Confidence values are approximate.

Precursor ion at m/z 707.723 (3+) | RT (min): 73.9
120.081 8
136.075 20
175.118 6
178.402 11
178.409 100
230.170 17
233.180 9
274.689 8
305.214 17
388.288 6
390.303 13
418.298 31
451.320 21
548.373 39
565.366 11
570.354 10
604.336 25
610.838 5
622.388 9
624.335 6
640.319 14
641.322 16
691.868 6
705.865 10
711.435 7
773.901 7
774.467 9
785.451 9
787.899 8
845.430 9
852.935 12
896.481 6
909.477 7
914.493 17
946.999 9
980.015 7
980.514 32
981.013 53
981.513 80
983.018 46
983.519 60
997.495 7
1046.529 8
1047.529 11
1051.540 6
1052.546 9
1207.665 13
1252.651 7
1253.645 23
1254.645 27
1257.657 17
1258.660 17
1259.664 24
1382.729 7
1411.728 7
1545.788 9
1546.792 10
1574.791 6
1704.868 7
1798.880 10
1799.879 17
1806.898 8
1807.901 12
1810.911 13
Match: unknown
Observed mass: 2120.147 Da

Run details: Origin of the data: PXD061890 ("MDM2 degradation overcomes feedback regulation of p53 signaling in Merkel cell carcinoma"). Taxonomy: Homo sapiens. Protease used: trypsin. Fragment spectra were generated by HCD and measured on Orbitrap Fusion Lumos.